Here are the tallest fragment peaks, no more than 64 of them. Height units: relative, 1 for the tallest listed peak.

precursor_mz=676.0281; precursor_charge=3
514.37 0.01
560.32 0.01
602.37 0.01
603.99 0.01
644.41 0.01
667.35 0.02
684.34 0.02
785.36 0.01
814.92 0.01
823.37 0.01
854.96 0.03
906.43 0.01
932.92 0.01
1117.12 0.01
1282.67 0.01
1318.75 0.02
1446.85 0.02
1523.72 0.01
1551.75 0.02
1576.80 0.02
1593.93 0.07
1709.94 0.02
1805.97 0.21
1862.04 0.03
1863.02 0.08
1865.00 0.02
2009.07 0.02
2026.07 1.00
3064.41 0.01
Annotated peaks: 514.37 is y4; 602.37 is y9 2+; 1318.75 is y10; 1446.85 is y11; 1593.93 is y12; 854.96 is y13 2+; 1805.97 is y14; 1863.02 is y15; 823.37 is b7; 2026.07 is prec
Best hit: YGPDFKDRYQIELLLR (confidence 99%)
Formula: C94H144N24O26 | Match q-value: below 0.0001 | Taxon: Homo sapiens | Measured neutral mass: 2025.062 Da | Residues whose order the peaks leave open: R8-E12, L13-R16

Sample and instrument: The sample was taken from Homo sapiens. Conditions of this sample: material: esophageal biopsy. Enzymatic digestion was performed using trypsin. MS instrument: timsTOF Pro 2.